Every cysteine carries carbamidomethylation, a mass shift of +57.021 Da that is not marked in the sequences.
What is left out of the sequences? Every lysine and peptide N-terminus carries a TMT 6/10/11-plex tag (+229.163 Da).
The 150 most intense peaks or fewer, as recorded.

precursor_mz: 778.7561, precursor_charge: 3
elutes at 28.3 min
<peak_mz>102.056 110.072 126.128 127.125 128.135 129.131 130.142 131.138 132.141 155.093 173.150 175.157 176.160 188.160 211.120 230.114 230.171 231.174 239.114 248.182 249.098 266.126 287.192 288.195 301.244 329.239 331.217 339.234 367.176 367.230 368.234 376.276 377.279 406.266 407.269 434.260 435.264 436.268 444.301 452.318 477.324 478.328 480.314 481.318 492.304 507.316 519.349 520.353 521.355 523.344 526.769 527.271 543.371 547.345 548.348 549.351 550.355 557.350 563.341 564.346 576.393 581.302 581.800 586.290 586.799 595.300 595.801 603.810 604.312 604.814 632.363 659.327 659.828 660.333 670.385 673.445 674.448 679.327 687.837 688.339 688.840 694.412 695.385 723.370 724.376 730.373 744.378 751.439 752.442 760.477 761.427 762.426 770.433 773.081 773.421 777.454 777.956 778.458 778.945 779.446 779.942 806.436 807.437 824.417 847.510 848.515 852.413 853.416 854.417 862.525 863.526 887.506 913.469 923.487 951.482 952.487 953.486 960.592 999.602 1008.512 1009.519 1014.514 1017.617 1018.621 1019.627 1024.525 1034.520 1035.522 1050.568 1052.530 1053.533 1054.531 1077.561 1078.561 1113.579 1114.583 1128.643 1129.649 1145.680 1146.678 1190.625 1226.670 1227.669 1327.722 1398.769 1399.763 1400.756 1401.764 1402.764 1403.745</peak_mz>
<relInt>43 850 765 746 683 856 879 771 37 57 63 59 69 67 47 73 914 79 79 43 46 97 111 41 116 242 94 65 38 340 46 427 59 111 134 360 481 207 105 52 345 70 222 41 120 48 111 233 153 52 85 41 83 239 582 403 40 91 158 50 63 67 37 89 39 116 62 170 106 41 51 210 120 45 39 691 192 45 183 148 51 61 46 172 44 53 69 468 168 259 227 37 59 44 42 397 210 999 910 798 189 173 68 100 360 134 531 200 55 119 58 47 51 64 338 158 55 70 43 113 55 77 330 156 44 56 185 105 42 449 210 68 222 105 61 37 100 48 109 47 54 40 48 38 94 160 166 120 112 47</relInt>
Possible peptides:
- VYACEVTHQGLSSPVTK [99%]
Molecular formula: C97[13C]8H170N24[15N]2O31S
Precursor error: +0.4 ppm
Matched intensity: 55%
Bond coverage: 16 of 16
Neutral mass: 2333.246 Da
Residues the ladder does not order: none
Annotation: 376.276 -> y1+, 477.324 -> y2+, 576.393 -> y3+, 673.445 -> y4+, 760.477 -> y5+, 847.510 -> y6+, 960.592 -> y7+, 1017.617 -> y8+, 1145.680 -> y9+, 329.239 -> b1+, 492.304 -> b2+, 563.341 -> b3+, 723.370 -> b4+, 852.413 -> b5+, 951.482 -> b6+, 1052.530 -> b7+, 595.300 -> b8++, 659.327 -> b9++, 687.837 -> b10++, 744.378 -> b11++, 999.602 -> y8-H2O+, 1128.643 -> y9-NH3+, 913.469 -> y15-NH3++, 1034.520 -> b7-H2O+, 586.290 -> b8-H2O++, 679.327 -> b10-NH3++, 301.244 -> a1+, 824.417 -> a5+, 923.487 -> a6+, 773.081 -> parent-NH3+++, 211.120 -> int(TH-CO), 239.114 -> int(TH), 266.126 -> int(HQ), 367.176 -> int(THQ), 102.056 -> immonium E, 110.072 -> immonium H, 230.171 -> whole tag, 126.128 -> reporter ion, 127.125 -> reporter ion, 128.135 -> reporter ion, 129.131 -> reporter ion, 130.142 -> reporter ion, 131.138 -> reporter ion, 132.141 -> reporter ion isotope, 231.174 -> whole tag isotope, 377.279 -> y1+ isotope, 478.328 -> y2+ isotope, 564.346 -> b3+ isotope, 595.801 -> b8++ isotope, 659.828 -> b9++ isotope, 660.333 -> b9++ 2nd isotope, 674.448 -> y4+ isotope, 688.339 -> b10++ isotope, 688.840 -> b10++ 2nd isotope, 724.376 -> b4+ isotope, 773.421 -> parent-NH3+++ isotope, 848.515 -> y6+ isotope, 853.416 -> b5+ isotope, 854.417 -> b5+ 2nd isotope, 952.487 -> b6+ isotope, 953.486 -> b6+ 2nd isotope, 1018.621 -> y8+ isotope, 1019.627 -> y8+ 2nd isotope, 1035.522 -> b7-H2O+ isotope, 1053.533 -> b7+ isotope, 1054.531 -> b7+ 2nd isotope, 1129.649 -> y9-NH3+ isotope, 1146.678 -> y9+ isotope

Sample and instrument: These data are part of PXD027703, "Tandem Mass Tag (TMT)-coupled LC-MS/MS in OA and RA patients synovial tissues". The sample was taken from Homo sapiens. Sample conditions: run type: fraction series; material: synovial tissue; mixed groups: rheumatoid arthritis pools and osteoarthritis pools; extract: high pH reversed-phase peptide fraction. Protease used: trypsin. The measurements used Q Exactive as the mass spectrometer and HCD for fragmentation.